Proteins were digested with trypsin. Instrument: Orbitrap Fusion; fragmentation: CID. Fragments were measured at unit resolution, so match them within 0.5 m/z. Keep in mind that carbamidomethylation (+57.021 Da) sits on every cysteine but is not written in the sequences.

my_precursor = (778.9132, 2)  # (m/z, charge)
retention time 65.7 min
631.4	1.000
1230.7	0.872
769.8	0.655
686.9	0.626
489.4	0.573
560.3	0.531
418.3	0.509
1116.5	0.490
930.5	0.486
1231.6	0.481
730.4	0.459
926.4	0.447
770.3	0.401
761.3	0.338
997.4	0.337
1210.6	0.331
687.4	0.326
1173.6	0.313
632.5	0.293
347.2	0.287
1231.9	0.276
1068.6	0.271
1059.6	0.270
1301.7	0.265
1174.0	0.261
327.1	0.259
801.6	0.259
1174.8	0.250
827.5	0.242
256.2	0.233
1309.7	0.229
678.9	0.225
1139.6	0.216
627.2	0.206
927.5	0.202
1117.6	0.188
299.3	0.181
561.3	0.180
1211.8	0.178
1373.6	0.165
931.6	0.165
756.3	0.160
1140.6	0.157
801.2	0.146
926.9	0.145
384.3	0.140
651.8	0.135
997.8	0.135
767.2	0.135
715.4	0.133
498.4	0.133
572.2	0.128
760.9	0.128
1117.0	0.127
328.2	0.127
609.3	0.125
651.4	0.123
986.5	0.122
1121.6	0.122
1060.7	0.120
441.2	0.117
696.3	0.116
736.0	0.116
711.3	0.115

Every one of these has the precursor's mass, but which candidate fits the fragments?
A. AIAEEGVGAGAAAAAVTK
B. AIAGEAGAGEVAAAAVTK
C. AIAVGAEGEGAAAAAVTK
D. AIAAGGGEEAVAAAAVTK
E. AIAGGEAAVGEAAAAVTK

Candidate D. How many b and y ions match? 16 for A, 17 for B, 15 for C, 29 for D and 16 for E.

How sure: very strong
Peak assignments: 256.2: b3, 299.3: a4, 327.1: b4, 347.2: y3, 384.3: b5, 418.3: y4, 441.2: b6, 489.4: y5, 560.3: y6, 561.3: y6 isotope, 609.3: b8-H2O, 627.2: b8, 631.4: y7, 632.5: y7 isotope, 651.4: y15++, 686.9: y16++, 730.4: y8, 756.3: b9, 769.8: parent-H2O++, 801.6: y9, 827.5: b10, 926.4: b11, 930.5: y10, 931.6: y10 isotope, 997.4: b12, 1059.6: y11, 1060.7: y11 isotope, 1068.6: b13, 1116.5: y12, 1121.6: b14-H2O, 1139.6: b14, 1140.6: b14 isotope, 1173.6: y13, 1210.6: b15, 1230.7: y14, 1231.6: y14 isotope, 1301.7: y15, 1309.7: b16